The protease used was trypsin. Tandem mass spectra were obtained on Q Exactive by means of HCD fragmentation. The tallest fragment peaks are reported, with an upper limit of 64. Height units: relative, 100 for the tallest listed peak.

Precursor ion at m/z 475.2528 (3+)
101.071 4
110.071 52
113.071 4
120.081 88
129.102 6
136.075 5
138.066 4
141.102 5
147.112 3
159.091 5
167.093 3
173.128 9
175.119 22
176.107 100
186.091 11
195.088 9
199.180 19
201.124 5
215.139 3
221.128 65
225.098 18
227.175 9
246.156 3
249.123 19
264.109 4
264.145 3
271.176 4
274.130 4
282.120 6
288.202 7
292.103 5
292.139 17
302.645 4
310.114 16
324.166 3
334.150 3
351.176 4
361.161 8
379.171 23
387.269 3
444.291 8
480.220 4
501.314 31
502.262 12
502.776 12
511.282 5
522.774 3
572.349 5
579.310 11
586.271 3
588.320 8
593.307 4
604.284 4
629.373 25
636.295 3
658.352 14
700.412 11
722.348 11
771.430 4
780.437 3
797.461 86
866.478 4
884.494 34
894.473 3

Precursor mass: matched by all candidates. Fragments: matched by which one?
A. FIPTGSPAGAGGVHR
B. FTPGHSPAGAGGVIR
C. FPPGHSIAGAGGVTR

Candidate B, FTPGHSPAGAGGVIR. Matched b and y ions per candidate: 1 for A, 13 for B and 1 for C.

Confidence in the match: near certain
Marked peaks: {"175.119": "y1", "288.202": "y2", "387.269": "y3", "444.291": "y4", "501.314": "y5", "572.349": "y6", "629.373": "y7", "700.412": "y8", "797.461": "y9", "884.494": "y10", "511.282": "y11++", "588.320": "y13++", "249.123": "b2", "271.176": "y2-NH3", "780.437": "y9-NH3", "866.478": "y10-H2O", "579.310": "y13-H2O++", "221.128": "a2", "167.093": "int GH-CO", "195.088": "int GH", "225.098": "int HS", "264.109": "int GHS-H2O", "282.120": "int GHS", "292.139": "int PGH", "379.171": "int PGHS", "110.071": "Imm-H", "120.081": "Imm-F"}